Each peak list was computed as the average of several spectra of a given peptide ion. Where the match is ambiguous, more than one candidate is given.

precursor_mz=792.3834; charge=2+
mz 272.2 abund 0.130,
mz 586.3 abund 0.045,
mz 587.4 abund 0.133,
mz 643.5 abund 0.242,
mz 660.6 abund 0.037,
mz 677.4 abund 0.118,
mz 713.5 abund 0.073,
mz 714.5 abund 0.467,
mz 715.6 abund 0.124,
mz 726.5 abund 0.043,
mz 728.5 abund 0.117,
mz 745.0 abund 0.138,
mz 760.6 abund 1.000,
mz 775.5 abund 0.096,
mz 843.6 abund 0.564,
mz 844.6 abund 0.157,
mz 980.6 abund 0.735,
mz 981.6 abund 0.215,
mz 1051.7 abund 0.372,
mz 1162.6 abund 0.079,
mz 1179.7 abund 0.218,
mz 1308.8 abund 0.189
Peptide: M(ox)QEQAHEAALVNAR
Estimated confidence: 99%
Modified residues: oxidation on M1; Formula: C64H106N22O23S; Calculated monoisotopic mass: 1582.7522 Da; Cleavages seen: 7 of 13; Residues whose order the peaks leave open: M1-Q2, A9-R14
What each peak is: 586.3 is b5-H2O, 587.4 is b5-NH3, 643.5 is y6, 713.5 is a6, 714.5 is y7, 715.6 is y7 isotope, 843.6 is y8, 844.6 is y8 isotope, 980.6 is y9, 981.6 is y9 isotope, 1051.7 is y10, 1162.6 is y11-NH3, 1179.7 is y11, 1308.8 is y12

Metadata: Organism(s): Zea mays. The experiment used HCD for fragmentation. MS2 resolution: low (0.5 m/z tolerance).